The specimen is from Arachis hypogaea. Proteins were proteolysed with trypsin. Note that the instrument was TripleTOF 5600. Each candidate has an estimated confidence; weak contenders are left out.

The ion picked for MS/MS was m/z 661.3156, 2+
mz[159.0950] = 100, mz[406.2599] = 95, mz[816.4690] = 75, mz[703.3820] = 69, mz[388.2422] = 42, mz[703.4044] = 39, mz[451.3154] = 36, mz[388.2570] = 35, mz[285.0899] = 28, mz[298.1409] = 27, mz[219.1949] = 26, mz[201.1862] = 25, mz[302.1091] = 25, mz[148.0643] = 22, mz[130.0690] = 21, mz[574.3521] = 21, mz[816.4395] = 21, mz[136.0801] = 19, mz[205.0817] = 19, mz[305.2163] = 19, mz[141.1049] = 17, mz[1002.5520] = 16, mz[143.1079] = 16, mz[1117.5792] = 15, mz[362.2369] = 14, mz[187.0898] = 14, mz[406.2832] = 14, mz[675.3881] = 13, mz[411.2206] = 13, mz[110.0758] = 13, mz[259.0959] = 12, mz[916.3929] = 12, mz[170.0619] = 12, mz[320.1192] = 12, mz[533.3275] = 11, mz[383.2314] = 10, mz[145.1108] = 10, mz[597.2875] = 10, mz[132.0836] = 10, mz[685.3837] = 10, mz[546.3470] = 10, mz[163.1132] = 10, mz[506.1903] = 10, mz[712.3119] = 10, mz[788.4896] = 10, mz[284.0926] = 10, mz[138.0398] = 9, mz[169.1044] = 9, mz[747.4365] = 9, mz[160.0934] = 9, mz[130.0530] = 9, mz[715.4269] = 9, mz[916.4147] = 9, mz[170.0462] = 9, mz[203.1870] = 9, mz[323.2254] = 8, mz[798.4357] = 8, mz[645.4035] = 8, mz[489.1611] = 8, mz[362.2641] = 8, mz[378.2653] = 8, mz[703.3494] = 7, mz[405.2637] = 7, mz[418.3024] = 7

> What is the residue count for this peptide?
The peptide is 9 residues long.

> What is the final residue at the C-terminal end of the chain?
The residue is glutamate (E).

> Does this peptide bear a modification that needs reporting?
Yes, list an iTRAQ 8-plex tag on the N-terminus.

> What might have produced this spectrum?
[+304.2054]-TPAELWDGE 0.99

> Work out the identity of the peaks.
{"y2": 205.08, "int(PAE)": 298.14, "a1": 378.27, "b1": 406.26, "int(PAEL)": 411.22, "y4": 506.19, "a3": 546.35, "b3": 574.35, "b4-H2O": 685.38, "b4": 703.38, "b5": 816.47, "y8": 916.41, "b6": 1002.55, "b7": 1117.58}

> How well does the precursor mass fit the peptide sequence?
theoretical_mz=661.3325; error=-25.6 ppm.

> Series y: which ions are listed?
y2, y4 and y8.

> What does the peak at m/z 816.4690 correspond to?
At m/z 816.4690: b5, corresponding to the first 5 residues (TPAEL), charge 1+.

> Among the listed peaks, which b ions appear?
b1, b3, b4, b5, b6 and b7.